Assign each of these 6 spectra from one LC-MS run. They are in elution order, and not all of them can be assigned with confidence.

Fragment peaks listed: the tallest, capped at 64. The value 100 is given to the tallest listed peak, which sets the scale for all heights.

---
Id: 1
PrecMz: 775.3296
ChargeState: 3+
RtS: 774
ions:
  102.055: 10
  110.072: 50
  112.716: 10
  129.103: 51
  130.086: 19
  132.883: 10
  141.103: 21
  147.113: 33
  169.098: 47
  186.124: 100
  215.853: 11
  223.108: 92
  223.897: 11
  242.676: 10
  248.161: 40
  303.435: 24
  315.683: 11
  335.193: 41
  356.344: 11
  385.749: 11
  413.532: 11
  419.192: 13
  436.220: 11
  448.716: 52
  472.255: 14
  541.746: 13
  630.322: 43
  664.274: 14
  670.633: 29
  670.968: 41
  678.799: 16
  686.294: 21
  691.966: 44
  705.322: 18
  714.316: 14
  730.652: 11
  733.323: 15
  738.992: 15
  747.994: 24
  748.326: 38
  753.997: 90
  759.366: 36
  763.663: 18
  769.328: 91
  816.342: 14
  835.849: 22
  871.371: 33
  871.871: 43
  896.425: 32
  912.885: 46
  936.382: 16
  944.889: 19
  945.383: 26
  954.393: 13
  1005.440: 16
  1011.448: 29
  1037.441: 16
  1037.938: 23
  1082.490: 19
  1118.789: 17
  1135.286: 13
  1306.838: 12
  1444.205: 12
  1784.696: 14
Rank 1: SYK[+57.0215]M[+15.9949]ADEAGSEADHEGTHSTK, probability 0.80; else [+57.0215]-SYKM[+15.9949]ADEAGSEADHEGTHSTK, probability 0.10
Positional isomers that this scan does not fully resolve.
Peak identities under the best match:
imm E: 102.055
imm H: 110.072
y1-H2O: 129.103
y1-NH3: 130.086
y1: 147.113
a2: 223.108
y2: 248.161
y3: 335.193
b3-NH3: 419.192
b3: 436.220
y8++: 448.716
y4: 472.255
y10++: 541.746
y6: 630.322
y19+++: 691.966
b6-CH4SO: 705.322
parent-CH4SO+++: 753.997
y7: 759.366
y16++: 835.849
y17++: 871.371
y17++ 13C: 871.871
y8: 896.425
y18-CH4SO++: 912.885
y18-NH3++: 936.382
y18++: 944.889
y18++ 13C: 945.383
y19-CH4SO++: 1005.440
y9: 1011.448
y19++: 1037.441
y19++ 13C: 1037.938
y10: 1082.490

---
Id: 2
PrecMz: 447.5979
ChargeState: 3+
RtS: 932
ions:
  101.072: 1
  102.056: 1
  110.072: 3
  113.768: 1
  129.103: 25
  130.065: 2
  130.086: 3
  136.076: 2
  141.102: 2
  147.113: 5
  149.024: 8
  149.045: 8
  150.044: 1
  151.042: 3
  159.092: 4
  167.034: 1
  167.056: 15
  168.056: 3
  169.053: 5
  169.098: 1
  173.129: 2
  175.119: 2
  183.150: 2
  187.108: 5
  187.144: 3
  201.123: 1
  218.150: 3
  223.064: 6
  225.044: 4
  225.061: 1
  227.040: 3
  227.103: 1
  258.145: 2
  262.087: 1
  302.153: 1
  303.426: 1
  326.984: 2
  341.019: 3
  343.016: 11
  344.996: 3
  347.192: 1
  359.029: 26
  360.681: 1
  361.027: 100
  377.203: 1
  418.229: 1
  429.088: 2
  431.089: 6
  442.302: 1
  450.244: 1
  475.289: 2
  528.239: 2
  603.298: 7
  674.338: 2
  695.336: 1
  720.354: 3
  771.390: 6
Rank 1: KVTIKPAPETEK, probability 0.90
Peak identities:
imm E: 102.056
y1-H2O: 129.103
y1-NH3: 130.086
y1: 147.113
y2-H2O: 258.145
y5++: 302.153
y3: 377.203
b4: 442.302
y8++: 450.244
y5: 603.298
y6: 674.338
y7: 771.390

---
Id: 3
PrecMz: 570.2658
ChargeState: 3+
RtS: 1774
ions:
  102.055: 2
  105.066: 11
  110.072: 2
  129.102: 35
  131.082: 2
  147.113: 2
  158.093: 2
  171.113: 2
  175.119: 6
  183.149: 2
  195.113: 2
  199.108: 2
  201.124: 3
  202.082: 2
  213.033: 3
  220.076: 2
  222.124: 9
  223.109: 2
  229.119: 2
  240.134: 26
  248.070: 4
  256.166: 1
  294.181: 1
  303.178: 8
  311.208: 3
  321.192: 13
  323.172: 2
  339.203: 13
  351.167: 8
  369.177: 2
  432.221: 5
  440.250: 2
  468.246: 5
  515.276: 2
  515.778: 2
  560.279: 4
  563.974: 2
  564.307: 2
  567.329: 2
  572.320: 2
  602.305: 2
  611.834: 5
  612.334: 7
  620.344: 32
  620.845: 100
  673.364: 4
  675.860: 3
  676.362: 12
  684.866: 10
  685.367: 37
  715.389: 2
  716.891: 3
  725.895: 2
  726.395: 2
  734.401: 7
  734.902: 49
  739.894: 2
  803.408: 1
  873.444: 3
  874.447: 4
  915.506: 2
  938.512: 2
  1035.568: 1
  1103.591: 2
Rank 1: SC[+57.0215]PTC[+57.0215]STSLLNGHFK, probability 0.85; else something else, probability 0.15
Peak identities:
imm H: 110.072
y1-H2O: 129.102
y1: 147.113
a2: 220.076
b2: 248.070
y2: 294.181
y5: 602.305
y6: 715.389
y8: 915.506
y10: 1103.591

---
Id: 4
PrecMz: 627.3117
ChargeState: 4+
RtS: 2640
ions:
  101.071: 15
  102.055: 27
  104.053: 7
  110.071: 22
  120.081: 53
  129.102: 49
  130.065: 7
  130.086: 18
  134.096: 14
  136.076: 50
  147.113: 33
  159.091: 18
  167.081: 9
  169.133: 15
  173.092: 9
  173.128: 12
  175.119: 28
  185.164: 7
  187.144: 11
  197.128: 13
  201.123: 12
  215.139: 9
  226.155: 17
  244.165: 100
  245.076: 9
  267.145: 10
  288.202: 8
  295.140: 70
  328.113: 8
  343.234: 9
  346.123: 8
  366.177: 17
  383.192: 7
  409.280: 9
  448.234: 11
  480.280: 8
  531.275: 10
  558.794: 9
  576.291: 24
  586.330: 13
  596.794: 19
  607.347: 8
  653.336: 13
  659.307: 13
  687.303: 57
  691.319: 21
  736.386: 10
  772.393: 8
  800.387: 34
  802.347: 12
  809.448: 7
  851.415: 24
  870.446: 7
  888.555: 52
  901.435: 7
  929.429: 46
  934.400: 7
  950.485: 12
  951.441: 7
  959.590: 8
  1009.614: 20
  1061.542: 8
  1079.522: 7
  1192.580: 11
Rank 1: FTDHLK[+57.0215]YVMLPVADQDQC[+57.0215]IR, probability 0.40; else FTDH[+57.0215]LKYVMLPVADQDQC[+57.0215]IR, probability 0.20; else [+57.0215]-FTDHLKYVMLPVADQDQC[+57.0215]IR, probability 0.10; else something else, probability 0.30
Positional isomers that this scan does not fully resolve.
Peak identities under the best match:
imm Q: 101.071
imm M: 104.053
imm H: 110.071
imm F: 120.081
imm Y: 136.076
y1: 175.119
y2: 288.202
int. DHL: 366.177
int. PVAD: 383.192
y3: 448.234
b8++: 531.275
y4: 576.291
b9++: 596.794
b10++: 653.336
y5: 691.319
y6-NH3: 802.347
y7: 934.400
b8: 1061.542
b9: 1192.580

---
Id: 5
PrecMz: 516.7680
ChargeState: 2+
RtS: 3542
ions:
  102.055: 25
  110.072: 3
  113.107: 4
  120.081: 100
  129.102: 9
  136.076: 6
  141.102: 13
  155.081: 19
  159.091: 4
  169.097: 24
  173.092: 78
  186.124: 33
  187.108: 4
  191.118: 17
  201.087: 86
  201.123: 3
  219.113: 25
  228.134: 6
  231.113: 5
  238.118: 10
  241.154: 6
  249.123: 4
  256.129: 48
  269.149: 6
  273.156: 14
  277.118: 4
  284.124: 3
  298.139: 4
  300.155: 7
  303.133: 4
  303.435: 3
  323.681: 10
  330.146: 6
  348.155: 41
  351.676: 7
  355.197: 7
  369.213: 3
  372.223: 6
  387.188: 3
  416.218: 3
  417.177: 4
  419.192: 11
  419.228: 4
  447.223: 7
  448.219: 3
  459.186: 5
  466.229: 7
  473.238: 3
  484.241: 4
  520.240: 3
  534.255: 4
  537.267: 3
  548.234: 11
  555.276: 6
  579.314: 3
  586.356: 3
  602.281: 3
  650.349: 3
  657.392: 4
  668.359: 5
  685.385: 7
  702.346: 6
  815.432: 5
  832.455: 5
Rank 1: unidentified

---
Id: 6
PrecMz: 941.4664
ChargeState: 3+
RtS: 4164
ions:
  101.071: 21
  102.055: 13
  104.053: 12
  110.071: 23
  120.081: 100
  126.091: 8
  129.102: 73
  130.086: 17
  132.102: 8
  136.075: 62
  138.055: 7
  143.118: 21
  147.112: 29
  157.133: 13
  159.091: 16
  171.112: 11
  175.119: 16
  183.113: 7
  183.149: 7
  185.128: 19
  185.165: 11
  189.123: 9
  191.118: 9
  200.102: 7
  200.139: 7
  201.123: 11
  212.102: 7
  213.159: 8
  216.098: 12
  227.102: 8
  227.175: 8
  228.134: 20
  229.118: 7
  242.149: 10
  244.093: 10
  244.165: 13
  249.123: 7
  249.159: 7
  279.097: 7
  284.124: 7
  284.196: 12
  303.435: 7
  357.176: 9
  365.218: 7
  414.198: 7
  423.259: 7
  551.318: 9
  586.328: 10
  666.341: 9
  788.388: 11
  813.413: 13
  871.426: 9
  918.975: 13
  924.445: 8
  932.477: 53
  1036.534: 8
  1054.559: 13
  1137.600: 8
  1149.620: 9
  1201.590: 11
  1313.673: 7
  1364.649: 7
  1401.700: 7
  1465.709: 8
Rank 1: INFNEK[+42.0106]LSQLQTYM[+15.9949]IQFDQYIK, probability 0.90
Peak identities:
imm Q: 101.071
imm E: 102.055
imm M: 104.053
imm F: 120.081
imm K(ac)-NH3: 126.091
y1-H2O: 129.102
y1-NH3: 130.086
imm Y: 136.075
imm K(ac): 143.118
y1: 147.112
int. LS-H2O: 183.113
a2: 200.139
int. LS: 201.123
int. SQ: 216.098
b2: 228.134
int. QL: 242.149
int. NE: 244.093
int. K[+42.0106]L: 284.196
int. NEK[+42.0106]: 414.198
y3: 423.259
y4: 551.318
y5: 666.341
b6: 788.388
y6: 813.413
y7-NH3: 924.445
b15-H2O++: 932.477
y8-H2O: 1036.534
y8: 1054.559
y9: 1201.590
y10: 1364.649
y11-CH4SO: 1401.700
y11: 1465.709

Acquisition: Species listed for the study: Homo sapiens and Mycobacterium tuberculosis H37Rv. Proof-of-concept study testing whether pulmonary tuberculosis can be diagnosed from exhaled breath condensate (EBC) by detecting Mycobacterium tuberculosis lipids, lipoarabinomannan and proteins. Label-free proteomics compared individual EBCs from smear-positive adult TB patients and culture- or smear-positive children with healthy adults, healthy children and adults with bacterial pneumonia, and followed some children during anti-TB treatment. Recorded for this sample: material: exhaled breath condensate; extract: total protein, trypsin digest. The digesting enzyme was trypsin. The data come from Q Exactive HF-X.